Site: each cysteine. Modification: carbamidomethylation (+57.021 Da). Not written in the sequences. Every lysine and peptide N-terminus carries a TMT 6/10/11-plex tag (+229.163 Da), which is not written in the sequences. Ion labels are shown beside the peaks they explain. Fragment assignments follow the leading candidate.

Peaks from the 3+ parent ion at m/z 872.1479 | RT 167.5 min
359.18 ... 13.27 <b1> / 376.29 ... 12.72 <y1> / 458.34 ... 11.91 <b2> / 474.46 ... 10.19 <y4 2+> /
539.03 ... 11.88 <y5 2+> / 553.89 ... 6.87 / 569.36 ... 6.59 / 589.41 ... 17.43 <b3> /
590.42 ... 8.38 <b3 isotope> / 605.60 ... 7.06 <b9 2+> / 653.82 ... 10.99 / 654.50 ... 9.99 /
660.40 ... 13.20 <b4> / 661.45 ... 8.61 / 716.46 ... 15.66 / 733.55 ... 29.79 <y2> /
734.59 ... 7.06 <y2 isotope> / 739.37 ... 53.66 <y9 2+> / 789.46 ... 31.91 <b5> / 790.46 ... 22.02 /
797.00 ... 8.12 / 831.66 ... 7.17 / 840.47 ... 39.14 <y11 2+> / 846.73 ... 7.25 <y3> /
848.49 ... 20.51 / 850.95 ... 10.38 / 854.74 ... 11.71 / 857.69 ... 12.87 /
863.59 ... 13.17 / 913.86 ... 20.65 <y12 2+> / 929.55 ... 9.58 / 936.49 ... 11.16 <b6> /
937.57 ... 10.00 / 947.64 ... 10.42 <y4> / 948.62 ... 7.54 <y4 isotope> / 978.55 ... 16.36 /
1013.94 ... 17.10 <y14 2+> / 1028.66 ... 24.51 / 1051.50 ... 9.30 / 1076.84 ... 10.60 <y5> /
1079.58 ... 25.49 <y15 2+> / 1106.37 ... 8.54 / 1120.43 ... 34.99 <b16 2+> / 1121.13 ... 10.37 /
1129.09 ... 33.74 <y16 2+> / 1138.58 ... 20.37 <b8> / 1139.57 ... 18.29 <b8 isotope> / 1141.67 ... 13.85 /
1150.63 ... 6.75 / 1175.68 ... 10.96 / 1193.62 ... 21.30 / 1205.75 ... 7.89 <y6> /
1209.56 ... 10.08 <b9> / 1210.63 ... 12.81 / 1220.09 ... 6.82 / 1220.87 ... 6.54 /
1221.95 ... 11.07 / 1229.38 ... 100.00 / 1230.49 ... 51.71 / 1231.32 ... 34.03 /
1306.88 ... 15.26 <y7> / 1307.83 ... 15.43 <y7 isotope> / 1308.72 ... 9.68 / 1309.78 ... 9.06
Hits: {"EVMAEFSDAVTEETLKK": "99%"}
Calculated mass: 2613.4180 Da | Intensity explained: 49% | Bond coverage: 15 of 16 | Protein: Prolyl 3-hydroxylase OGFOD1 (OGFOD1, Q8N543) | Protein's organism: Homo sapiens

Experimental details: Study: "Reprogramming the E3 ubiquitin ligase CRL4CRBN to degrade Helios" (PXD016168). organism=Homo sapiens. Sample conditions: run type: fraction series; strain: Jurkat; material: cells; health: T-cell acute lymphoblastic leukemia cell line; time: 4 hours; tmt channels: vehicle (DMSO) x3, ALV1 1 µM, ALV2 1 µM; fraction: 23. For digestion, trypsin was used. For these measurements the instrument was Orbitrap Fusion Lumos and fragmentation was done by CID. Fragment m/z values are accurate only to about 0.5.